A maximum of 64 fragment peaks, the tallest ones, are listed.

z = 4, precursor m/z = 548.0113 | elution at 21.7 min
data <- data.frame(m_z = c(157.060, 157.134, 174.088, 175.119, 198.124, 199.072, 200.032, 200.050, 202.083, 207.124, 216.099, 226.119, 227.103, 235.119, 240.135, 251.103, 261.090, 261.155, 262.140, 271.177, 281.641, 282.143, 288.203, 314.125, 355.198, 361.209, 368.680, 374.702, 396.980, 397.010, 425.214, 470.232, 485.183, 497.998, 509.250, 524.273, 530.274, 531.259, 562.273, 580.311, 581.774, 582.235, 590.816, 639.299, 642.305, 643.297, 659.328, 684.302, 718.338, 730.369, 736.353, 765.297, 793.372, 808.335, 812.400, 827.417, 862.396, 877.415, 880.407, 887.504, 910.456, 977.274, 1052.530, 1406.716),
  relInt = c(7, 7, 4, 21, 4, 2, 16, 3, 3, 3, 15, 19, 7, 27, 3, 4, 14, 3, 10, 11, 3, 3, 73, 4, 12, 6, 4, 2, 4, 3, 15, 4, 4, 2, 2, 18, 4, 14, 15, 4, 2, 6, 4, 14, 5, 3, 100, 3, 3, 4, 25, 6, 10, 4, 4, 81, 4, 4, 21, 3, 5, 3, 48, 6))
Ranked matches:
1. NSPHMSEPEKPQPAPHSYR 99%
PTMs: none
Elemental formula: C94H141N29O30S
Calculated mass: 2188.0120 Da
Mass error: +1.9 ppm
Intensity explained: 55%
Cleavages seen: 11 of 18
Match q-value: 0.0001
Protein: Cell division protein FtsZ (ftsZ, A0A0B7GQU0)
Measured neutral mass: 2188.016 Da
Order not fixed by the main ion series: N1-S2, P3-H4, M5-E7, P8-E9, P11-Q12, S17-Y18
Assigned peaks:
* 659.328 = y5+
* 827.417 = y7+
* 1052.530 = y9+
* 235.119 = internal PH
* 175.119 = y1+
* 226.119 = internal PQ
* 562.273 = y4+
* 425.214 = y3+
* 355.198 = internal PEK
* 227.103 = internal EP
* 1406.716 = y12+
* 582.235 = internal PHMSE
* 765.297 = b7-H2O+
* 642.305 = y5-NH3+
* 174.088 = a2+
* 590.816 = y10++
* 877.415 = y15++
* 730.369 = y6+
* 251.103 = internal SY
* 198.124 = internal PQ-CO
* 580.311 = internal PEKPQ
* 485.183 = internal HMSE
* 281.641 = y4++
* 202.083 = b2+
* 207.124 = internal PH-CO

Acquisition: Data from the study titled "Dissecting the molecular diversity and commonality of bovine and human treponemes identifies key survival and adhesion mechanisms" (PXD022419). Experimental condition: organism: Treponema phagedenis; material: cell pellet. Proteins were proteolysed with trypsin. Instrument | Q Exactive.